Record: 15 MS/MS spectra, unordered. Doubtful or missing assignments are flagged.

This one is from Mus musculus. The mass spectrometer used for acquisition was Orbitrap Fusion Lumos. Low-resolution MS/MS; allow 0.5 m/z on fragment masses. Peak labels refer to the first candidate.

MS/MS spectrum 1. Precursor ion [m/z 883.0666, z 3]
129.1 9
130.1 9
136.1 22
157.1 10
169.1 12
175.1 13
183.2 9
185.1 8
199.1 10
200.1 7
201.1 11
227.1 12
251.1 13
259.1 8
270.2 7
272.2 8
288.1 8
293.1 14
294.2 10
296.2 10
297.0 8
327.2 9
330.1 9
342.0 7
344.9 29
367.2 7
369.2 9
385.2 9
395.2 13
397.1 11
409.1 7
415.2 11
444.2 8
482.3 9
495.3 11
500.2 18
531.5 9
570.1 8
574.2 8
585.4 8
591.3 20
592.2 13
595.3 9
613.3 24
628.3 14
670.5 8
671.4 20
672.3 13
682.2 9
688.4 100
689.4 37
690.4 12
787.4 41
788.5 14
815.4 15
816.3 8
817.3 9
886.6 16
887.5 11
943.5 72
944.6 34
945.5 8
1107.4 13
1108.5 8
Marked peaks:
- 136.1: imm(Y)
- 157.1: y1-H2O
- 175.1: y1
- 183.2: b2-H2O
- 201.1: b2
- 288.1: a3
- 296.2: y5^2+
- 344.9: y6^2+
- 395.2: y3
- 500.2: b5-H3PO4
- 570.1: a5
- 574.2: y5-NH3
- 591.3: y5
- 613.3: b6-H3PO4
- 671.4: y6-NH3
- 688.4: y6
- 689.4: y6 iso1
- 787.4: y7
- 788.5: y7 iso1
- 815.4: b8-H3PO4
- 816.3: b8-H3PO4 iso1
- 886.6: y8
- 887.5: y8 iso1
- 943.5: y9
- 944.6: y9 iso1
- 1107.4: b10-H3PO4
- 1108.5: b10-H3PO4 iso1
Proposed sequence: ISDS[Phospho]DISDYEVDDGIGVVPPVGYR (toss-up); else ISDSDIS[Phospho]DYEVDDGIGVVPPVGYR (long shot); else IS[Phospho]DSDISDYEVDDGIGVVPPVGYR (long shot)
The doubt is over which residue is modified.

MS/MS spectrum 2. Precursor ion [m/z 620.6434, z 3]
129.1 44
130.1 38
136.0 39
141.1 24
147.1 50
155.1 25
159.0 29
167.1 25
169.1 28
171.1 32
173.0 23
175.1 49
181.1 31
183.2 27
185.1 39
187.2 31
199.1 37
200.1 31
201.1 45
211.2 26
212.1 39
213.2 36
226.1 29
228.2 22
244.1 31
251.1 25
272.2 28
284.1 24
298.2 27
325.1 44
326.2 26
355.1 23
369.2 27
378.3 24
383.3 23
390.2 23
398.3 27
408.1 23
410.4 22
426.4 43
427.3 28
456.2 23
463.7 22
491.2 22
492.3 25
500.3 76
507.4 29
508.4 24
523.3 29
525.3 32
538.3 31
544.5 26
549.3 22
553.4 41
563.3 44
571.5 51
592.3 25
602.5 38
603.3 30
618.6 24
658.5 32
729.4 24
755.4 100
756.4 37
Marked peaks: none
Proposed sequence: unassigned

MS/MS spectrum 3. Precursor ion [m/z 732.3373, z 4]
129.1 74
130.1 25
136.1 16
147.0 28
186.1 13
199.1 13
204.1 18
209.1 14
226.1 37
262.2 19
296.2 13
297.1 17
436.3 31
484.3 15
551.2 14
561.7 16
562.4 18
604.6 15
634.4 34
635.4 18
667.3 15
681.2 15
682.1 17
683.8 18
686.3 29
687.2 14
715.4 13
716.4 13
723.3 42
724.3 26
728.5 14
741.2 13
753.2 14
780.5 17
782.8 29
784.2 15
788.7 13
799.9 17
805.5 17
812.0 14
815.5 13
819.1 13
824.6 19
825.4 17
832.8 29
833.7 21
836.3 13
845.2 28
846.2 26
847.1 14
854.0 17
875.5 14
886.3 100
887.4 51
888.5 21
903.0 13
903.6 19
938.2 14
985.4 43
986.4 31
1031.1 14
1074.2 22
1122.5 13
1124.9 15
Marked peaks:
- 129.1: y1-H2O
- 136.1: imm(Y)
- 147.0: y1
- 186.1: b2
- 262.2: y2
- 296.2: b3-H2O
- 436.3: y4
- 484.3: b5-H3PO4
- 551.2: y5
- 723.3: y7
- 741.2: b16-H3PO4^2+
- 780.5: y15^2+
- 854.0: b18-H3PO4^2+
- 886.3: y8
- 887.4: y8 iso1
- 903.0: b18^2+
- 985.4: y9
- 986.4: y9 iso1
- 1074.2: y21^2+
- 1122.5: y10
Proposed sequence: ANKTS[Phospho]PTSGEGTRPGGIIHVYGDDSSDK (toss-up); else ANKT[Phospho]SPTSGEGTRPGGIIHVYGDDSSDK (long shot); else ANKTSPTS[Phospho]GEGTRPGGIIHVYGDDSSDK (long shot); else ANKTSPTSGEGT[Phospho]RPGGIIHVYGDDSSDK (long shot)
The doubt is over which residue is modified.

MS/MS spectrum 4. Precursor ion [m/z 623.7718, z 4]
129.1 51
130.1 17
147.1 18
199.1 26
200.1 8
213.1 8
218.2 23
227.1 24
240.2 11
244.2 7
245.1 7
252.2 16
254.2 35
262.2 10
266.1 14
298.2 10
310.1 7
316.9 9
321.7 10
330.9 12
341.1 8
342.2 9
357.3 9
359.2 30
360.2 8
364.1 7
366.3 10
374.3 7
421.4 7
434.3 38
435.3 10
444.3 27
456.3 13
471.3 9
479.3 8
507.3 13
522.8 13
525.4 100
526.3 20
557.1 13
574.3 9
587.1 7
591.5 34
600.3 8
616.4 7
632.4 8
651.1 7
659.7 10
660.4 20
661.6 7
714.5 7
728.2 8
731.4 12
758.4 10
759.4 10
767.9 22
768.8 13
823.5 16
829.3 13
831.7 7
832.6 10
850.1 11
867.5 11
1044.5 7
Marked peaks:
- 129.1: a1 or y1-H2O
- 147.1: y1
- 218.2: y2
- 254.2: b2
- 266.1: b5-H3PO4^2+
- 330.9: b6-H3PO4^2+
- 366.3: b7-H3PO4^2+
- 434.3: b4-H3PO4
- 435.3: b4-H3PO4 iso1
- 444.3: y4
- 479.3: b8^2+
- 522.8: b9^2+
- 659.7: y11^2+
- 731.4: b7-H3PO4
- 758.4: b6
- 767.9: y13^2+
- 829.3: b7
- 867.5: y15^2+
- 1044.5: b9
Proposed sequence: RPPT[Phospho]PEAQSEEERSDEEPEAK isolated at M+1 (near certain)

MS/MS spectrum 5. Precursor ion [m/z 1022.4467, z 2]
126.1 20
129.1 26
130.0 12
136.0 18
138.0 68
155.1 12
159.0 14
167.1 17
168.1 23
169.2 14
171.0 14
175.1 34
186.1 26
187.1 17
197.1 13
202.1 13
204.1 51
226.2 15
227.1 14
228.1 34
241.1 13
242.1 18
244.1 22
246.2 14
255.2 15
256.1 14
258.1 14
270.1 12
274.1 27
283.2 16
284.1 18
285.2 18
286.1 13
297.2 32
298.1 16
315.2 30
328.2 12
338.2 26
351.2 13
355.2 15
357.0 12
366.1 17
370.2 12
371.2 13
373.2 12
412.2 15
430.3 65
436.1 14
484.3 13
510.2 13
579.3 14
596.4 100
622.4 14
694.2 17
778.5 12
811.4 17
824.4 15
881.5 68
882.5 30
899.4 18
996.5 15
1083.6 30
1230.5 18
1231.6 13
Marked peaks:
- 175.1: y1
- 228.1: b2
- 246.2: y2
- 297.2: b3-H2O
- 315.2: b3
- 412.2: y4-H2O
- 430.3: y4
- 484.3: b5-NH3
- 579.3: y5-H2O
- 596.4: y6-H3PO4
- 694.2: y6
- 824.4: y8-H3PO4
- 881.5: y9-H3PO4
- 882.5: y9-H3PO4 iso1
- 996.5: y10-H3PO4
- 1083.6: y11-H3PO4
- 1230.5: y12-H3PO4
- 1231.6: y12-H3PO4 iso1
Proposed sequence: INSVSSQFSDGPMPS[Phospho]PSAR (very likely); else INSVSSQFSDGPMPSPS[Phospho]AR (long shot)
The doubt is over which residue is modified.

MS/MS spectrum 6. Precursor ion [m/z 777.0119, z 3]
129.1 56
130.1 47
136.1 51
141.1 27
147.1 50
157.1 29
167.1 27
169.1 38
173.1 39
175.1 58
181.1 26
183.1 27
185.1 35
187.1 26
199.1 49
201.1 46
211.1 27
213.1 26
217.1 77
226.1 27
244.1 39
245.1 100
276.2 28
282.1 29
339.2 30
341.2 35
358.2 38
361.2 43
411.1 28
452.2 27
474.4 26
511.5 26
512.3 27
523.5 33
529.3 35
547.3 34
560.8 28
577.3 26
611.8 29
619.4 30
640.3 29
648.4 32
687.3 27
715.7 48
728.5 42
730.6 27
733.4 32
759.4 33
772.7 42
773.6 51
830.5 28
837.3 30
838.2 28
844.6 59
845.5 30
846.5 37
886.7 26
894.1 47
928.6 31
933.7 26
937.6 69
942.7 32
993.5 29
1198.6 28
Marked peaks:
- 157.1: y1-H2O
- 175.1: y1
- 181.1: y3^2+
- 217.1: a2
- 245.1: b2
- 358.2: b3
- 361.2: y3
- 452.2: y12^3+
- 547.3: y5
- 648.4: y6
- 687.3: b6
- 844.6: y8
- 845.5: y8 iso1
- 886.7: y16^2+
- 894.1: y17-H3PO4^2+
- 937.6: y18-H3PO4^2+
- 993.5: y9-H2O
Proposed sequence: DELSLEDSSRGES[Phospho]PVTADVSR (likely); else DELSLEDSS[Phospho]RGESPVTADVSR (long shot); else DELSLEDS[Phospho]SRGESPVTADVSR (long shot)
The doubt is over which residue is modified.

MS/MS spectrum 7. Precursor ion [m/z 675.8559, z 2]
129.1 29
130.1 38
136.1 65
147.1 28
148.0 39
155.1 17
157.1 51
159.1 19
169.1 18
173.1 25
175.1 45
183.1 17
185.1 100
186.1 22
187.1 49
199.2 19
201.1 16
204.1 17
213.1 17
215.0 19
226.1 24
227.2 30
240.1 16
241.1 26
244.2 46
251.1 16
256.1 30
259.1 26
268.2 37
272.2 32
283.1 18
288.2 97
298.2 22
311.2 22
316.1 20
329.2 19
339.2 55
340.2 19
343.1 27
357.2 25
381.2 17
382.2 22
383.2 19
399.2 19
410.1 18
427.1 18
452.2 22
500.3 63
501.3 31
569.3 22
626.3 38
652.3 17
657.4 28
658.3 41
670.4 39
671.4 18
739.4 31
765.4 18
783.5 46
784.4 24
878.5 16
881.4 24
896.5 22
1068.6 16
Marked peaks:
- 157.1: a2 or y1-H2O
- 175.1: y1
- 185.1: b2
- 256.1: b3
- 288.2: y2
- 329.2: a4
- 339.2: b4-H2O
- 357.2: b4
- 452.2: b5-H2O
- 500.3: y4
- 569.3: y5-H3PO4
- 670.4: y6-H3PO4
- 671.4: y6-H3PO4 iso1
- 783.5: y7-H3PO4
- 784.4: y7-H3PO4 iso1
- 881.4: y7
- 896.5: y8-H3PO4
- 1068.6: y10-H3PO4
Proposed sequence: IAATILTS[Phospho]PDLR (very likely)

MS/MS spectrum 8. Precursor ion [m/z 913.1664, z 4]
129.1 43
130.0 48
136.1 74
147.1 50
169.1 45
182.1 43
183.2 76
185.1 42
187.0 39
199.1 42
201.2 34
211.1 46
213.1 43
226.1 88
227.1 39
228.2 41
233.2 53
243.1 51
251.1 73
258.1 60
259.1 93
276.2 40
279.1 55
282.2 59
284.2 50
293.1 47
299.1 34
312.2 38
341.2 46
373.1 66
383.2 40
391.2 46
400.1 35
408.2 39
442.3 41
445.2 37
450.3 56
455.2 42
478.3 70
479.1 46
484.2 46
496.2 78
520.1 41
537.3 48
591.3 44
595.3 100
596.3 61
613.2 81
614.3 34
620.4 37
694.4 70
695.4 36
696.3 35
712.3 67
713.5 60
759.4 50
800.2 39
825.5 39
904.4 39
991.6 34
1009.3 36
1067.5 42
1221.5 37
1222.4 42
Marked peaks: none
Proposed sequence: no confident match

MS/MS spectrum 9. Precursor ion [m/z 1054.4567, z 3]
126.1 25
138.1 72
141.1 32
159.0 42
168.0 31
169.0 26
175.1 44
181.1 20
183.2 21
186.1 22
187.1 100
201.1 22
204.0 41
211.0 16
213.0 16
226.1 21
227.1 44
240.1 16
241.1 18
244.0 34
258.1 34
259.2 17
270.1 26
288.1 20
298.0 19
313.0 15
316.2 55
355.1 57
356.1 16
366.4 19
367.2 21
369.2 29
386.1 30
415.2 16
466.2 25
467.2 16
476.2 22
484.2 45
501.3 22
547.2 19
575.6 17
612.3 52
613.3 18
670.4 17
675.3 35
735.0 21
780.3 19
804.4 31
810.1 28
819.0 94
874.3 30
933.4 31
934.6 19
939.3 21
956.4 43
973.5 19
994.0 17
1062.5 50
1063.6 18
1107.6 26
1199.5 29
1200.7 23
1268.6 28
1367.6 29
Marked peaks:
- 159.0: a2
- 175.1: y1
- 187.1: b2
- 288.1: y2
- 298.0: b3-H2O
- 316.2: b3
- 415.2: b4
- 476.2: y4
- 547.2: y5
- 675.3: y6
- 735.0: y13-H3PO4^2+
- 804.4: y7
- 933.4: y8
- 934.6: y8 iso1
- 1062.5: y9
- 1063.6: y9 iso1
- 1199.5: y10
- 1268.6: y11-H3PO4
- 1367.6: y12-H3PO4
Proposed sequence: GEEVDQSAPEQEQPATVS[Phospho]HEEEQASTIR (very likely); else GEEVDQSAPEQEQPAT[Phospho]VSHEEEQASTIR (long shot)
The doubt is over which residue is modified.

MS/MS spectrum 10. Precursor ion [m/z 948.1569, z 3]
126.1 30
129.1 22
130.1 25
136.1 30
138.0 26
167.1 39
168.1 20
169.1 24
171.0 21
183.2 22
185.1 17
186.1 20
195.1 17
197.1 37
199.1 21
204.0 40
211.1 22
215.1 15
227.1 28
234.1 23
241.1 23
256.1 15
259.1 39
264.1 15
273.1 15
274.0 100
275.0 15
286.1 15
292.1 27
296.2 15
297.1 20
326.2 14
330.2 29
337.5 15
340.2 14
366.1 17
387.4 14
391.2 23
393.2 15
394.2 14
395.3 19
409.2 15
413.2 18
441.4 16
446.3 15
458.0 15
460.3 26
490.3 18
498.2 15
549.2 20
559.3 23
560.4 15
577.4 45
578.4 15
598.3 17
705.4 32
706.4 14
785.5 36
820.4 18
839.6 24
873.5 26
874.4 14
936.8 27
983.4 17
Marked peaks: none
Proposed sequence: none found

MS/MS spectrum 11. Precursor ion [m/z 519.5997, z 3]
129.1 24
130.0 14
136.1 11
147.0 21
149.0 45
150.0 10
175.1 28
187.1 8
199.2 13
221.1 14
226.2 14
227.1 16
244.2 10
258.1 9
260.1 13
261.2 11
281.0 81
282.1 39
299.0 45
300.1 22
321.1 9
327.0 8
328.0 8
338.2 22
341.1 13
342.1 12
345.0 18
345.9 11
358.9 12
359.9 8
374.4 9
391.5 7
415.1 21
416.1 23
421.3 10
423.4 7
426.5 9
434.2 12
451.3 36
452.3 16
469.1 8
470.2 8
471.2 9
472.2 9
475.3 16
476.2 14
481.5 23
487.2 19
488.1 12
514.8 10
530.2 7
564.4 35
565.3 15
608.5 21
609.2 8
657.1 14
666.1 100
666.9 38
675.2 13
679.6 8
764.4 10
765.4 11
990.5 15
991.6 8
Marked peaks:
- 136.1: imm(Y)
- 175.1: y1
- 226.2: y3^2+ or b2-H2O
- 227.1: b2-NH3
- 244.2: b2 or b4^2+
- 321.1: y2-NH3
- 338.2: y2
- 391.5: b7-H3PO4^2+
- 434.2: y3-NH3
- 451.3: y3
- 564.4: y4
- 565.3: y4 iso1
- 608.5: y10-H3PO4^2+
- 666.1: y11-H3PO4^2+
Proposed sequence: KDSRPES[Phospho]IIIYR (likely); else KDS[Phospho]RPESIIIYR (long shot)
The doubt is over which residue is modified.

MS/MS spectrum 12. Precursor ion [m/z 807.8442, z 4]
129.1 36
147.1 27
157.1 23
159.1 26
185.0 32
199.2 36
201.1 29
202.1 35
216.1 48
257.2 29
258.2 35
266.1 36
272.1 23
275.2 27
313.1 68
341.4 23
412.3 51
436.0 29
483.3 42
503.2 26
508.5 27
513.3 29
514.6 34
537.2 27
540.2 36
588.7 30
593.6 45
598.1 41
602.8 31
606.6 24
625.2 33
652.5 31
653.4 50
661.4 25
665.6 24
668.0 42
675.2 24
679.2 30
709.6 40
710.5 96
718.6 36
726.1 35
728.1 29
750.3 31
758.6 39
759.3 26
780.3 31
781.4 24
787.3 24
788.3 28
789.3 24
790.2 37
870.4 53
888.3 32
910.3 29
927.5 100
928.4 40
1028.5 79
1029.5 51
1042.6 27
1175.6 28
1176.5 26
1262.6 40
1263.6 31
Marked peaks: none
Proposed sequence: unassigned

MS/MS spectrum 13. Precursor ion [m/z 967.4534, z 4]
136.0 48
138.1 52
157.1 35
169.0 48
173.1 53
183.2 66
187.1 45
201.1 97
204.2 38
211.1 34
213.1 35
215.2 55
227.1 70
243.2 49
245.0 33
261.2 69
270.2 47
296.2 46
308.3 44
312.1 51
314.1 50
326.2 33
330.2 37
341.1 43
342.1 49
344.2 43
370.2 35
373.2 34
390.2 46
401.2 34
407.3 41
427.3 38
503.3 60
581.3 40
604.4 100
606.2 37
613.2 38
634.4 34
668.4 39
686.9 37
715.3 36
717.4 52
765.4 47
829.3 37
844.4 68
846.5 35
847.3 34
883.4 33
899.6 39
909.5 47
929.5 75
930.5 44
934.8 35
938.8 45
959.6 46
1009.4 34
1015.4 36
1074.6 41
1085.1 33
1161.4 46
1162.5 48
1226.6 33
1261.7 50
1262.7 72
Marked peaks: none
Proposed sequence: no peptide assigned

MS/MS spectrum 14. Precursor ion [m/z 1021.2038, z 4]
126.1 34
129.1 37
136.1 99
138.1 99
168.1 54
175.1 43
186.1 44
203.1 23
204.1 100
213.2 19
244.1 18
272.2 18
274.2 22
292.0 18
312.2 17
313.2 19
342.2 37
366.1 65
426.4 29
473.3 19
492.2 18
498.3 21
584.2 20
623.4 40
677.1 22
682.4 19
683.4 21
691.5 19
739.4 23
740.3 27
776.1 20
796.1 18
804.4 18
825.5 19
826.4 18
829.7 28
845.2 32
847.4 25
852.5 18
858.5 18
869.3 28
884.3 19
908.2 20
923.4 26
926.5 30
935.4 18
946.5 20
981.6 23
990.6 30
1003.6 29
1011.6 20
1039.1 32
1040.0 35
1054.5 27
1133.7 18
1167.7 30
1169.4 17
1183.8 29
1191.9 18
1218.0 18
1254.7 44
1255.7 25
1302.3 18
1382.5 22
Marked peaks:
- 136.1: imm(Y)
- 175.1: y1
- 203.1: b2
- 213.2: y3^2+
- 312.2: y2
- 366.1: b3
- 623.4: y5
- 825.5: y7
- 884.3: b8-H2O or b17^2+
- 926.5: y8
- 990.6: y18^2+
- 1003.6: b19^2+
- 1039.1: y19^2+
- 1054.5: y9
- 1167.7: y10
- 1218.0: b24-H3PO4^2+
- 1254.7: y11
- 1255.7: y11 iso1
- 1382.5: b13
Proposed sequence: SDYATYSNSNHAAPSSNAS[Phospho]PPEGFASHSLQTSDVVIHR (toss-up); else SDYATYSNSNHAAPSS[Phospho]NASPPEGFASHSLQTSDVVIHR (long shot); else SDYATYSNSNHAAPS[Phospho]SNASPPEGFASHSLQTSDVVIHR (long shot)
The doubt is over which residue is modified.

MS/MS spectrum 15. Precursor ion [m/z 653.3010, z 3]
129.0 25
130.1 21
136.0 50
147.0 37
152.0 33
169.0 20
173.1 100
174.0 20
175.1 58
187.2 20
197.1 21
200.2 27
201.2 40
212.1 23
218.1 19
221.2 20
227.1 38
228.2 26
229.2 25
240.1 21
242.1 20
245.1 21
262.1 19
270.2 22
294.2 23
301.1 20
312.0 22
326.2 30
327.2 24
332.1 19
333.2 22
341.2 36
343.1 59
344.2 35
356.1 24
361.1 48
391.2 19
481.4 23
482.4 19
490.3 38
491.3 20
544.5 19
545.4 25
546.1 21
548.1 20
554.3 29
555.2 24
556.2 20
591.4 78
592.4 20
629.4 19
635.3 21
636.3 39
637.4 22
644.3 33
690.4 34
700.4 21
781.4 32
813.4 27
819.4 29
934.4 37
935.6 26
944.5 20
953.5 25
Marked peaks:
- 175.1: y1
- 240.1: b3-H2O
- 326.2: y3-NH3
- 343.1: y3
- 490.3: y4
- 591.4: y5
- 592.4: y5 iso1
- 690.4: y6
- 819.4: y7
- 934.4: y8
- 935.6: y8 iso1
Proposed sequence: GSIS[Phospho]DGSNILDEVTFPAR (long shot); else GSISDGS[Phospho]NILDEVTFPAR (long shot); else GS[Phospho]ISDGSNILDEVTFPAR (long shot)
The doubt is over which residue is modified.